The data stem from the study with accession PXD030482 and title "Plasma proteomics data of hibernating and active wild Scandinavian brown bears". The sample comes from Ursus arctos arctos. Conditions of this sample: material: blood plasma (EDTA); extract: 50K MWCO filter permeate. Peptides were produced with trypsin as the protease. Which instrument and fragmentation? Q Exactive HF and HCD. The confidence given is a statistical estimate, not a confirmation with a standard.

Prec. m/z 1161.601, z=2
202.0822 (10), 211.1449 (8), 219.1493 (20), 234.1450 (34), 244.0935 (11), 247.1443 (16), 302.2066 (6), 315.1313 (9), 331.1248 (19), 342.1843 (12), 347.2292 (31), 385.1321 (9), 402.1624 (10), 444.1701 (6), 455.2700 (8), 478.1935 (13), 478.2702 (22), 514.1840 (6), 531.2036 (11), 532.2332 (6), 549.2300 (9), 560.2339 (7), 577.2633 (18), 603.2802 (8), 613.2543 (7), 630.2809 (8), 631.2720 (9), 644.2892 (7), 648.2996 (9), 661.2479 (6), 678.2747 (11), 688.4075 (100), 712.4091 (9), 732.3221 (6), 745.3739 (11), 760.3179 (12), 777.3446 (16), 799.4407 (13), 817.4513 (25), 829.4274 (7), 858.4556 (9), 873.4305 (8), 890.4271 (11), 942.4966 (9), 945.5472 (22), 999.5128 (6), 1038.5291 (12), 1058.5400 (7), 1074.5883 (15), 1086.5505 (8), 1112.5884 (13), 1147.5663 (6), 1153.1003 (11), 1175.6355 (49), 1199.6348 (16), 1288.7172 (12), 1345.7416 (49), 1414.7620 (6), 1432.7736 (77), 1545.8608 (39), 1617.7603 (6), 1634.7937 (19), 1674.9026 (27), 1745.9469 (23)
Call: VFSNEAELSGITEKEPLMLSK
Assignment confidence: almost certain
Calculated monoisotopic mass: 2321.1825 Da
Labelled peaks: y6 at 688.4075; y13 at 1432.7736; y10 at 1175.6355; y12 at 1345.7416; y14 at 1545.8608; y2 at 234.1450; y3 at 347.2292; y15 at 1674.9026; y7 at 817.4513; y16 at 1745.9469; y4 at 478.2702; y8 at 945.5472; a2 at 219.1493; internal SNE at 331.1248; b15 at 1634.7937; b5 at 577.2633; b7 at 777.3446; b2 at 247.1443; y9 at 1074.5883; y7-H2O at 799.4407; internal FSNE at 478.1935; y19++ at 1038.5291; internal PLM at 342.1843; b7-NH3 at 760.3179; y11 at 1288.7172; b8 at 890.4271; internal NE at 244.0935; internal SNEA at 402.1624; internal SN at 202.0822; internal NEA at 315.1313; b6 at 648.2996; b6-NH3 at 631.2720; internal PLML at 455.2700; internal PL at 211.1449; b5-NH3 at 560.2339; internal NEAE at 444.1701; b11 at 1147.5663; b15-NH3 at 1617.7603; y13-H2O at 1414.7620